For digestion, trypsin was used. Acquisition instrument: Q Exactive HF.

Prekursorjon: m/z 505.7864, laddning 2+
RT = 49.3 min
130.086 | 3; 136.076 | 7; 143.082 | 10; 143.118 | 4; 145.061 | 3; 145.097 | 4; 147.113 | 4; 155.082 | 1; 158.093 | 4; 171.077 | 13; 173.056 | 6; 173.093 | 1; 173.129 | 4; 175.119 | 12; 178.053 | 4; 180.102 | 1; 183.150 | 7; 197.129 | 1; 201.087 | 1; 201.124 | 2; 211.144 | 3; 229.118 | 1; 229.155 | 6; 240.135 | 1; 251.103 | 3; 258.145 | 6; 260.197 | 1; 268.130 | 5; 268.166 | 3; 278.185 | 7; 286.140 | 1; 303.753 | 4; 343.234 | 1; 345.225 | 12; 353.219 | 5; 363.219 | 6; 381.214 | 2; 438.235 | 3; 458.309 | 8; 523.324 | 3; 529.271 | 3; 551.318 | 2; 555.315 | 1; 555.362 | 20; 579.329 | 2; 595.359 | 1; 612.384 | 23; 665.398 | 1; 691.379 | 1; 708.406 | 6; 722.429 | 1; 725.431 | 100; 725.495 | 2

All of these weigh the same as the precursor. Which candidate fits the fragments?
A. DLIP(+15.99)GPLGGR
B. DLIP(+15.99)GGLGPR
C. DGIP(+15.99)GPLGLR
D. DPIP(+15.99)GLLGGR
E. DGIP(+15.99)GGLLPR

The answer is C, DGIP(+15.99)GPLGLR.

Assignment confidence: strong
Identified fragments: 175.12 (y(1)) | 345.23 (y(3)) | 458.31 (y(4)) | 555.36 (y(5)) | 278.19 (y(5)++) | 612.38 (y(6)) | 725.43 (y(7)) | 363.22 (y(7)++) | 173.06 (b(2)) | 286.14 (b(3)) | 158.09 (y(1)-NH3) | 595.36 (y(6)-NH3) | 708.41 (y(7)-NH3) | 268.13 (b(3)-H2O) | 145.06 (a(2)) | 258.15 (a(3)) | 143.08 (P(+15.99)G-CO internal) | 155.08 (GP internal) | 171.08 (P(+15.99)G internal) | 183.15 (PL-CO internal) | 211.14 (PL internal) | 268.17 (GPL internal) | 381.21 (IP(+15.99)GP internal) | 438.24 (P(+15.99)GPLG internal) | 551.32 (P(+15.99)GPLGL internal)